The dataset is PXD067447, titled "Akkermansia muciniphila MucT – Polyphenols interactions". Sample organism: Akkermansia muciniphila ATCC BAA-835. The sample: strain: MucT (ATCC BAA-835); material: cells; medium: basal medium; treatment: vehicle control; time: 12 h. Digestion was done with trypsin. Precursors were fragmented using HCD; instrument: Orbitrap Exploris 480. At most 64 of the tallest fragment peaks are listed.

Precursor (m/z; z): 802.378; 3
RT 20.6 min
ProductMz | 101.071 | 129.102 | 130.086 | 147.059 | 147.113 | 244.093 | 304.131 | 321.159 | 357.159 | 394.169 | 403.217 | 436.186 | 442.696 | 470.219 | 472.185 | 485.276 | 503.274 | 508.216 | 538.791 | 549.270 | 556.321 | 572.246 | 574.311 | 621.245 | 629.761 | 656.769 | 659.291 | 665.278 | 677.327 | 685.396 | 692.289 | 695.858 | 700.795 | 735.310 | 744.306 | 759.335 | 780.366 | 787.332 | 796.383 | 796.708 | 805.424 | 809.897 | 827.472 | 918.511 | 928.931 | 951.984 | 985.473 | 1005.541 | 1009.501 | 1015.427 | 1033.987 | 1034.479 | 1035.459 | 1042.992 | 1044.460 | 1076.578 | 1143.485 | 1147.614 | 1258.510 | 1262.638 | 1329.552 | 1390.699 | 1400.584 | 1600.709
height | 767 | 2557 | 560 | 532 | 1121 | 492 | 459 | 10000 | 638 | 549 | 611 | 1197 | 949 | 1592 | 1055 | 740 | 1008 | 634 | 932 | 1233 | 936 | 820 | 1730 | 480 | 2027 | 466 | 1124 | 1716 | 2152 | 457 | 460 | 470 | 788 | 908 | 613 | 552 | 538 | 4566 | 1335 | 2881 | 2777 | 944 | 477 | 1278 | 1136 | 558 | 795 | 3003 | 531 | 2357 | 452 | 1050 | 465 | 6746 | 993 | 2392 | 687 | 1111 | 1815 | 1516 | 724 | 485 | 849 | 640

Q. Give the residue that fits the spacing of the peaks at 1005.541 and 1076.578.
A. The peaks are 71.037 apart, matching alanine (A) with residue mass 71.037.

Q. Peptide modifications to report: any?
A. Yes. Mods: propionamide on C21.

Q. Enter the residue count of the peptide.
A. 22 amino acid residues.

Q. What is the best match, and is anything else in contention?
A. GGGSEDRQPMQDAASLKQLDC[Propionamide]K (0.90)

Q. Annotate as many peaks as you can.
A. 321.16 -> y2; 1042.99 -> b20(2+); 787.33 -> b8; 1005.54 -> y8; 796.71 -> p-NH3(3+); 805.42 -> y6; 129.10 -> y1-H2O; 1076.58 -> y9; 1015.43 -> b10; 677.33 -> y5; 629.76 -> b12(2+); 1258.51 -> b12; 574.31 -> y10(2+); 665.28 -> b13(2+); 1262.64 -> y11; 796.38 -> p-H2O(3+); 918.51 -> y7; 549.27 -> y4; 436.19 -> y3; 928.93 -> b18(2+); 147.11 -> y1; 1147.61 -> y10; 472.19 -> internal-PMQD; 1034.48 -> b20-NH3(2+); 503.27 -> y8(2+); 442.70 -> b9(2+); 809.90 -> y14(2+); 538.79 -> y9(2+); 735.31 -> b15-H2O(2+); 1400.58 -> b14; 572.25 -> b11(2+); 985.47 -> b19(2+); 700.80 -> b14(2+); 101.07 -> Imm-Q; 1329.55 -> b13; 1143.49 -> b11; 1600.71 -> b16; 357.16 -> internal-QPM; 508.22 -> b10(2+); 744.31 -> b15(2+); 403.22 -> y6(2+); 130.09 -> y1-NH3; 951.98 -> y16(2+); 759.34 -> a8; 394.17 -> b8(2+); 1009.50 -> y17(2+); 244.09 -> internal-QD; 1390.70 -> y12; 621.25 -> b12-NH3(2+); 695.86 -> y12(2+); 656.77 -> b13-NH3(2+); 692.29 -> b14-NH3(2+); 304.13 -> y2-NH3; 1033.99 -> b20-H2O(2+)

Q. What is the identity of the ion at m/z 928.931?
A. m/z 928.931 is identified as b18(2+), representing the first 18 residues (GGGSEDRQPMQDAASLKQ), charge 2+.

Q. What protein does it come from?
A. Uncharacterized protein (Amuc_1129, B2UR70), residues 174 to 195.

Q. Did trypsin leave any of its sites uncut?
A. Missed cleavage count: 2; located after R7 and K17.